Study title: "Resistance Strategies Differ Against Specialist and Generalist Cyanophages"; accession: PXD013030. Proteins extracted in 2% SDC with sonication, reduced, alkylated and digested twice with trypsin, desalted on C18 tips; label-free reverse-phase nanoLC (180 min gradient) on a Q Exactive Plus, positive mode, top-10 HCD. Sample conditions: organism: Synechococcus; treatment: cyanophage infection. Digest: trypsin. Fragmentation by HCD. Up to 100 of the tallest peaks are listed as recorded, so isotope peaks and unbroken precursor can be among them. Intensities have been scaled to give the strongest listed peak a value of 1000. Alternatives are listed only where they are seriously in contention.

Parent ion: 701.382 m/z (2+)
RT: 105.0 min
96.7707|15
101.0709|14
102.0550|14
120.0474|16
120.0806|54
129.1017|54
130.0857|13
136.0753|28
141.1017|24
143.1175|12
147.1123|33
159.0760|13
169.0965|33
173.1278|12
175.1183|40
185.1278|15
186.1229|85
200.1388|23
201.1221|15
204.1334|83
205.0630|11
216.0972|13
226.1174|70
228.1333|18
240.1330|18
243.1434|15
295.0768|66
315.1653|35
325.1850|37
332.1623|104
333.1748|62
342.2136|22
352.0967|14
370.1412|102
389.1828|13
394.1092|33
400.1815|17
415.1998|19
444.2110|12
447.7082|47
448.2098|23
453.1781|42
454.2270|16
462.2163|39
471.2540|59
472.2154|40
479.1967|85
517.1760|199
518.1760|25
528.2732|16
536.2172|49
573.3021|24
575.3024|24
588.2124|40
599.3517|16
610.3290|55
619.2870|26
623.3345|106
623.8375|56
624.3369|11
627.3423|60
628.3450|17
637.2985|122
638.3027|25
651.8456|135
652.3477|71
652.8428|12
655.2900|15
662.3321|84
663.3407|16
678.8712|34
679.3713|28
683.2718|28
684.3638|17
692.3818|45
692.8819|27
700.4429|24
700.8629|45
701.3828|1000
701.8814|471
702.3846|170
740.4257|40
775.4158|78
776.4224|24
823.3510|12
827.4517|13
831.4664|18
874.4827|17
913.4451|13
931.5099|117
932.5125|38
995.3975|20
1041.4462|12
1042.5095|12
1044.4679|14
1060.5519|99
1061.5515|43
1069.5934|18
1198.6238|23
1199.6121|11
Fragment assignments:
imm E 102.0550
a2+ 129.1017
y1-NH3+ 130.0857
y1+ 147.1123
int IS-CO 173.1278
y2-H2O+ 186.1229
int IS 201.1221
y2+ 204.1334
int GK[+57.0215] 243.1434
y3-H2O+ 315.1653
b3-NH3+ 325.1850
y3+ 333.1748
b3+ 342.2136
y4-H2O+ 444.2110
b4-NH3+ 454.2270
y4+ 462.2163
b4+ 471.2540
b5+ 528.2732
y5+ 575.3024
a6+ 599.3517
y11++ 623.3345
y11++ 13C 623.8375
y11++ 13C2 624.3369
b6+ 627.3423
b6+ 13C 628.3450
y12++ 651.8456
y12++ 13C 652.3477
y6+ 662.3321
y6+ 13C 663.3407
parent++ 701.3828
parent++ 13C 701.8814
parent++ 13C2 702.3846
b7+ 740.4257
y7+ 775.4158
y7+ 13C 776.4224
b8+ 827.4517
y8+ 874.4827
y9+ 931.5099
y9+ 13C 932.5125
y10+ 1060.5519
y10+ 13C 1061.5515
b11+ 1198.6238
Candidate peptides:
1. VGK[+57.0215]EGVISLEEGK [likely]
Observed mass: 1400.749 Da